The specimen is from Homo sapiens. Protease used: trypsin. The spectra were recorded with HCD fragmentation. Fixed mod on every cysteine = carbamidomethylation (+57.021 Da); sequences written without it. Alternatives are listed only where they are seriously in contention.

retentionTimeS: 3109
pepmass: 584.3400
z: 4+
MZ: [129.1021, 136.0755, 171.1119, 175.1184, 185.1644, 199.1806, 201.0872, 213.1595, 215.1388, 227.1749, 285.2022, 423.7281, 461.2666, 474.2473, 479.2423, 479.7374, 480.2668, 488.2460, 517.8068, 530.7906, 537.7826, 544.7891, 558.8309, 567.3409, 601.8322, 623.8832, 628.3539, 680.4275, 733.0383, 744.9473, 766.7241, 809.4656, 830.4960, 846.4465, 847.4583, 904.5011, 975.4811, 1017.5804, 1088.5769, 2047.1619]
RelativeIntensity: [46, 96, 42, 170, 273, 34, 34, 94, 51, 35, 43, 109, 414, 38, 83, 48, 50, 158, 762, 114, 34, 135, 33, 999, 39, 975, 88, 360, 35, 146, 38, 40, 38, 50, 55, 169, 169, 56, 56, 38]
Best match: KRYPTAEEILVLGGYLRLSR
Confidence: fairly confident
Mods: none
Formula: C106H176N30O29
Monoisotopic mass: 2333.3219 Da
Explained intensity: 91%
From protein: Phostensin (PPP1R18, Q6NYC8)
Protein positions: 504-523
Marked peaks:
136.0755: Y immonium
171.1119: int(LG)
175.1184: y1
185.1644: int(LV-CO)
199.1806: int(IL-CO)
201.0872: int(AE)
213.1595: int(LV)
227.1749: int(IL)
285.2022: b2
423.7281: b7^2
461.2666: y8^2
479.2423: b8-H2O^2
479.7374: b8-NH3^2
488.2460: b8^2
517.8068: y9^2
544.7891: b9^2
558.8309: y10-NH3^2
567.3409: y10^2
623.8832: y11^2
628.3539: b5-H2O
680.4275: y12^2
744.9473: y13^2
809.4656: y14^2
846.4465: b7
904.5011: y8-NH3
975.4811: b8
1017.5804: y9-NH3
1088.5769: b9